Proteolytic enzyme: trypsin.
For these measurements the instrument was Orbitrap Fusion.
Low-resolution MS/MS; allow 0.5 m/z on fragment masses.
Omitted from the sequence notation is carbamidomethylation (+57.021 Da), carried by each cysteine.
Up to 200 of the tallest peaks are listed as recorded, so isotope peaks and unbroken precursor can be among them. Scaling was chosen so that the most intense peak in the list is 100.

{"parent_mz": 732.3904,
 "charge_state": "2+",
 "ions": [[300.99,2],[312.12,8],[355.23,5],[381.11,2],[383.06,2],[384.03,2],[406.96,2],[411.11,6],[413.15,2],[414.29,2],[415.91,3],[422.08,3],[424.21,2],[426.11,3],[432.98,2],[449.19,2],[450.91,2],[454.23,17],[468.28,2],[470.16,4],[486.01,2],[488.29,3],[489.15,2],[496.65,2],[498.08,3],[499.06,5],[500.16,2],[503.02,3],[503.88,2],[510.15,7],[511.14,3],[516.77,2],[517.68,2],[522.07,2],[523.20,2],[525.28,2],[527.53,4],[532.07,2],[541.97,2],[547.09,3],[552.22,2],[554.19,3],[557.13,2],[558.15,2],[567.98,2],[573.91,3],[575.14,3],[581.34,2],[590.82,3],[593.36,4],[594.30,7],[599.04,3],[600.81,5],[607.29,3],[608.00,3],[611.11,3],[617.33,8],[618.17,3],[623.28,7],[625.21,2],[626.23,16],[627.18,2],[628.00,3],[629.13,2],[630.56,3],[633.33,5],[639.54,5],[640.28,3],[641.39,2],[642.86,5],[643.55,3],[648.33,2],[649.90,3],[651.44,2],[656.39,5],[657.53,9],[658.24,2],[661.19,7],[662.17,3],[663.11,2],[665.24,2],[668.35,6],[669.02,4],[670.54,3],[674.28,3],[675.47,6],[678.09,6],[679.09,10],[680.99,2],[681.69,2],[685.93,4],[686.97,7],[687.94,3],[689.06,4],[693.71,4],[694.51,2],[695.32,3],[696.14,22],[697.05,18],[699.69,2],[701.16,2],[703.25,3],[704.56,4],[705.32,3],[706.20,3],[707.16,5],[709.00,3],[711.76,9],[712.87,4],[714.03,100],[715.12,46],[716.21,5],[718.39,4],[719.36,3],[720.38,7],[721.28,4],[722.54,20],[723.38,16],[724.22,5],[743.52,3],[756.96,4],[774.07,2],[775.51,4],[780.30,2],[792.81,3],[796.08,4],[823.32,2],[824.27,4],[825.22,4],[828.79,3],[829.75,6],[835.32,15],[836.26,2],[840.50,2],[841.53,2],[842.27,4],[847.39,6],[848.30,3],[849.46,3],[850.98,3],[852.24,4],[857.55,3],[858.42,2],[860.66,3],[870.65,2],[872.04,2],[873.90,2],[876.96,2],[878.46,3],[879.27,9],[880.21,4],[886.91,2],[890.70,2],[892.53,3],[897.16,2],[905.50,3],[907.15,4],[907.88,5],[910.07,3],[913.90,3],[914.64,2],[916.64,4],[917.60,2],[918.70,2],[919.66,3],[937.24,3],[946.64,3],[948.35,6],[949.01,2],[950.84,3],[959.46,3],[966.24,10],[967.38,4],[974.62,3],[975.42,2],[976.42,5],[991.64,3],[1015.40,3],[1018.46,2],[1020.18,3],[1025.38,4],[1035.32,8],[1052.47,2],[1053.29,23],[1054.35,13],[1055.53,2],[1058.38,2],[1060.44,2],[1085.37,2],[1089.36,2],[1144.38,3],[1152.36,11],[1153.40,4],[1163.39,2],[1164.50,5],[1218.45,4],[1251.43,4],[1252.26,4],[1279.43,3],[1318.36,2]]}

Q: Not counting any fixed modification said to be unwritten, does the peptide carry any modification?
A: No.

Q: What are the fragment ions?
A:
- 879.27: y7
- 966.24: y8 +S
- 1053.29: y9 +S
- 1152.36: y10 +V
- 1251.43: y11 +V
- 626.23: y11²⁺
- 312.12: b3 +VLV
- 411.11: b4 +V
- 498.08: b5 +S
- 847.39: b8 +SFD
- 976.42: b9 +E
- 1218.45: b11 +LE
- 1035.32: y9-H2O
- 848.30: b8 isotope
- 880.21: y7 isotope
- 967.38: y8 isotope
- 1054.35: y9 isotope
- 1153.40: y10 isotope

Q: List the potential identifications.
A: VLVVSSFDELEAR (0.99)